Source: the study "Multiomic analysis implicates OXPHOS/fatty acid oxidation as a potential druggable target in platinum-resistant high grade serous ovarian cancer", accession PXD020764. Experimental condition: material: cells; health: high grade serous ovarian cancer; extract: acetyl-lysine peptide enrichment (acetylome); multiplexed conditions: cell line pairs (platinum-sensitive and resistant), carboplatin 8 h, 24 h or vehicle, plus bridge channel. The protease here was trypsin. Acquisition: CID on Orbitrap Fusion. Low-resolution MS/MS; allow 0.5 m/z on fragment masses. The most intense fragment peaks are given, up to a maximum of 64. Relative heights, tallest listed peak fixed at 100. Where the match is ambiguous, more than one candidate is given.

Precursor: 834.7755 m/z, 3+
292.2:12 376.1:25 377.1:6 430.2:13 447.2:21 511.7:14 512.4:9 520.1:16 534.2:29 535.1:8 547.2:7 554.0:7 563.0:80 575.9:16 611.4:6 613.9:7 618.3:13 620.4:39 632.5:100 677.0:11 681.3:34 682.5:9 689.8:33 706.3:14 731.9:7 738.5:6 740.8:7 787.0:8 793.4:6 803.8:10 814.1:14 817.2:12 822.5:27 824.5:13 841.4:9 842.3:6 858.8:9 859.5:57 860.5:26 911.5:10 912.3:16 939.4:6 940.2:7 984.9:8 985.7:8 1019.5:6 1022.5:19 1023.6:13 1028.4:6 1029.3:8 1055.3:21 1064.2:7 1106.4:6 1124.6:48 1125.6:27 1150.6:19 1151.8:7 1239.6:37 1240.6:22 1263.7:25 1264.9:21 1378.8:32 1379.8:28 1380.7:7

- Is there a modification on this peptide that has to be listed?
  Yes, the peptide carries a TMT 6/10/11-plex tag on the N-terminus, acetylation on K6, carbamidomethylation on C14 and a TMT 6/10/11-plex tag on K18.

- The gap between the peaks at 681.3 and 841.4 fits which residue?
  Between the peaks lies a gap of 160.1, matching cysteine (C) with carbamidomethylation, for which the residue mass is 160.0.

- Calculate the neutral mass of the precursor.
  2501.305 Da, where the mass equals 3 times (m/z − 1.00728).

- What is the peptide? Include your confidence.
  [TMT6plex]-FGIAAK[Acetyl]YQIDPDAC[Carbamidomethyl]FSAK[TMT6plex] (confidence 0.99)

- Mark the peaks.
  376.1 y1; 430.2 b6^2 or y2-NH3; 447.2 y2; 511.7 b7^2; 534.2 y3; 535.1 y3 M+1; 547.2 b3; 563.0 y8^2; 575.9 b8^2; 611.4 y9-H2O^2; 618.3 b4; 620.4 y9^2; 632.5 b9^2; 677.0 y10^2; 681.3 y4; 682.5 y4 M+1; 689.8 b10^2; 731.9 y11-H2O^2; 738.5 b11^2; 740.8 y11^2; 787.0 b12-H2O^2; 822.5 y12^2 or b13-H2O^2; 841.4 y5; 842.3 y5 M+1; 859.5 b6; 860.5 b6 M+1; 911.5 b14^2; 912.3 y6; 984.9 b15^2; 1019.5 b16-H2O^2; 1022.5 b7; 1023.6 b7 M+1; 1028.4 b16^2; 1106.4 y8-H2O; 1124.6 y8; 1125.6 y8 M+1; 1150.6 b8; 1151.8 b8 M+1; 1239.6 y9; 1240.6 y9 M+1; 1263.7 b9; 1264.9 b9 M+1; 1378.8 b10; 1379.8 b10 M+1

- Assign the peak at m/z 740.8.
  m/z 740.8: y11^2, the last 11 residues (QIDPDACFSAK), charge 2+.